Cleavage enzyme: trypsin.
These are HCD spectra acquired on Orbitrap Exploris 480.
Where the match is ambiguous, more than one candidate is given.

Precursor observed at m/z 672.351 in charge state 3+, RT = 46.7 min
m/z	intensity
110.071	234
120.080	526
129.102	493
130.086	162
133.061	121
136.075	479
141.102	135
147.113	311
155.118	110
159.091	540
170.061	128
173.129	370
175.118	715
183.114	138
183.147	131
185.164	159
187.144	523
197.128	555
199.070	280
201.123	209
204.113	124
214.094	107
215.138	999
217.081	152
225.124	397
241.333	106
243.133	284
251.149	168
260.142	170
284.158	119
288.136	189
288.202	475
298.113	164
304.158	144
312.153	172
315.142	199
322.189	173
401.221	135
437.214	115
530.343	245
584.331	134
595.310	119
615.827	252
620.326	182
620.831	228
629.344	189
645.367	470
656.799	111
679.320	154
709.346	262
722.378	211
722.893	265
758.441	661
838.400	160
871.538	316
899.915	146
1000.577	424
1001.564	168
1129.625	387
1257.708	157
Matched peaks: 159.091 imm. W | 175.118 y1 | 215.138 a2 | 225.124 b2-18 | 243.133 b2 | 530.343 y4 | 620.326 y10-18^2+ | 620.831 y10-17^2+ | 629.344 y10^2+ | 645.367 y5 | 722.378 y11^2+ | 758.441 y6 | 871.538 y7 | 1000.577 y8 | 1129.625 y9
Candidate: ELESLWQEEILDVQKR, probability 99%
PTMs: none
Molecular formula: C89H143N23O30
Calculated mass: 2014.0371 Da
Bonds covered: 10 of 15
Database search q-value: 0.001
Precursor neutral mass: 2014.031 Da